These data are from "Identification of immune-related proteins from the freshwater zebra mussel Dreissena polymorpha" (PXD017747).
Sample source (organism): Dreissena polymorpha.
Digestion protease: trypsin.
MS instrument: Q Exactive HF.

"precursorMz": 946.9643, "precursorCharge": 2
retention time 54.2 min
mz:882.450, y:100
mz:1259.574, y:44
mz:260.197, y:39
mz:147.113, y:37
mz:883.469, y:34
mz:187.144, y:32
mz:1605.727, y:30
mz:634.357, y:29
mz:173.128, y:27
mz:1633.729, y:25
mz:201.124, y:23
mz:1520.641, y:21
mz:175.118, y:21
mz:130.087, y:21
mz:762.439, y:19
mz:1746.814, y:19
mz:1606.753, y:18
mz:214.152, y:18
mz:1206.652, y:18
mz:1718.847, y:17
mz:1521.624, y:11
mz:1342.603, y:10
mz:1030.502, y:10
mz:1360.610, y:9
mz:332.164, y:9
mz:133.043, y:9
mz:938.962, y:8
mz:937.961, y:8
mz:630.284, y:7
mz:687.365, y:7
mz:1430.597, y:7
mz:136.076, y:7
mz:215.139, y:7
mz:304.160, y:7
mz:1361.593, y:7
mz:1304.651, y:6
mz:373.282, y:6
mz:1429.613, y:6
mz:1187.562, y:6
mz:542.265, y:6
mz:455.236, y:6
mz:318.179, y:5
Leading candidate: SLMEQGLRDNDTC(+57.02)LLK, very high
Mods: carbamidomethylation on C13 | Formula: C77H133N23O28S2 | Theoretical neutral mass: 1891.9132 Da | Precursor error: +0.5 ppm | Explained intensity: 52% | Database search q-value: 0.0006 | Neutral mass: 1891.914 Da | Stretches of unproven order: S1-L2, E4-Q5, G6-D9, N10-D11
Ions assigned: 1259.574 = b11; 260.197 = y2; 147.113 = y1; 1605.727 = a14; 634.357 = y5; 173.128 = a2; 1633.729 = b14; 201.124 = b2; 1520.641 = b13; 130.087 = y1-NH3; 1746.814 = b15; 1342.603 = b12-H2O; 1030.502 = b9; 1360.610 = b12; 332.164 = b3; 133.043 = immonium C(cam); 937.961 = p-H2O++; 630.284 = b11++; 1304.651 = y11; 373.282 = y3
Likely also present: TITKDELFTIEDSHPQVQIVSHNGK (3+), giving 215.139 = b2; 318.179 = y3; 455.236 = y4; 542.265 = y5; 1206.652 = y11